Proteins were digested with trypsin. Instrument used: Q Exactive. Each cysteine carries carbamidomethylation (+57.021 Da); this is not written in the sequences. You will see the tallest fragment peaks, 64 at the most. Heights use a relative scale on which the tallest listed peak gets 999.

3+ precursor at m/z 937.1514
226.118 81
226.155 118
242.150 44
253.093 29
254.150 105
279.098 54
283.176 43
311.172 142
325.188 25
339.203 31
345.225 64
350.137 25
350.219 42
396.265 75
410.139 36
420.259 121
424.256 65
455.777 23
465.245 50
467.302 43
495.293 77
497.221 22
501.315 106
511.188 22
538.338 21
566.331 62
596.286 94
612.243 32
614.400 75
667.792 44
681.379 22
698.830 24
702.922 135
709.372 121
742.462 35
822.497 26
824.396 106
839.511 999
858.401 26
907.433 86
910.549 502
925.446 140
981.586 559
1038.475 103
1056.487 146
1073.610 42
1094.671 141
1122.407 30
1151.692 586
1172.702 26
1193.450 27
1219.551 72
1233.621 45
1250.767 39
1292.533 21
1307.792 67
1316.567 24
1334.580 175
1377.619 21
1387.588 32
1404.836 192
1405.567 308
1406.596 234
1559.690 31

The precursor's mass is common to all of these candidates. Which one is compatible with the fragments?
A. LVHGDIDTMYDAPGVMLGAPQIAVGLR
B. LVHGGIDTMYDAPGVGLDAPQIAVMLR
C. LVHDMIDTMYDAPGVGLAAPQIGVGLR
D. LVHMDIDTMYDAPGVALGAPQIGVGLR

Result: C, LVHDMIDTMYDAPGVGLAAPQIGVGLR.

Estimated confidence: 0.99
Assigned peaks:
226.118 internal PQ
242.150 internal QI
253.093 internal HD
254.150 internal PGV
279.098 internal YD
311.172 internal PGVG
325.188 internal APGV
339.203 internal PQI
345.225 y3
350.137 internal YDA
350.219 b3
410.139 internal MYD
420.259 y8^2
424.256 internal PGVGL
455.777 y9^2
465.245 b4
495.293 internal PQIGV
497.221 internal HDMI
501.315 y5
511.188 internal DTMY
596.286 b5
614.400 y6
667.792 b11^2
681.379 a6
702.922 y15^2
709.372 b6
742.462 y7
824.396 b7
839.511 y8
858.401 b16^2
907.433 b8-H2O
910.549 y9
925.446 b8
981.586 y10
1038.475 b9-H2O
1056.487 b9
1094.671 y11
1151.692 y12
1219.551 b10
1250.767 y13
1307.792 y14
1316.567 b11-H2O
1334.580 b11
1404.836 y15
1559.690 b14